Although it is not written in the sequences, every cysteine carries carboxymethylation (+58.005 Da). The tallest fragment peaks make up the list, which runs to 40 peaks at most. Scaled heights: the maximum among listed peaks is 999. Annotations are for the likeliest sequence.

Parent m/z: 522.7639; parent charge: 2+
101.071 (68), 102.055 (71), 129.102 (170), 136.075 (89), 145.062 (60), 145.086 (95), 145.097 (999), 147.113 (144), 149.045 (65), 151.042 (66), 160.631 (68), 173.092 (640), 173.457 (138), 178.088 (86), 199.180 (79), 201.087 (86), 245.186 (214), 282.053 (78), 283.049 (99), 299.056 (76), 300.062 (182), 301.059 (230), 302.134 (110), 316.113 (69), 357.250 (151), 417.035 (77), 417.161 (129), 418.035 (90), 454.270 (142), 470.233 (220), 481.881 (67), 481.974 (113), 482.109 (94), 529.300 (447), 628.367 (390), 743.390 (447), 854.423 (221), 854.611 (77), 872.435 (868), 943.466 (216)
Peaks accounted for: 147.113 (y1 +K) | 357.250 (y3 +PL) | 529.300 (y5 +GS[Formyl]) | 628.367 (y6 +V) | 743.390 (y7 +D) | 872.435 (y8 +E) | 943.466 (y9 +A) | 173.092 (b2 +TA) | 302.134 (b3 +E) | 417.161 (b4 +D) | 129.102 (y1-H2O) | 454.270 (y4-H2O) | 854.423 (y8-H2O) | 145.097 (a2) | 201.087 (AE internal) | 316.113 (AED internal) | 102.055 (immonium E)
Candidates:
  TAEDVGS[Formyl]PLK (prob. 0.90)
Modified residues: formylation on S7 | Monoisotopic mass: 1043.5135 Da | Cleavages seen: 7 of 9 | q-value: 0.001 | Source protein: Integrin alpha-3 (Itga3, Q62470) | Species: Mus musculus | Residues the ladder does not order: G6-S7, P8-L9

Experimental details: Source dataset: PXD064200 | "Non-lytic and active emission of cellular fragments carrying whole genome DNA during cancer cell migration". The sample under study is from Mus musculus. Cleavage enzyme: trypsin. Instrument of acquisition: Orbitrap Fusion.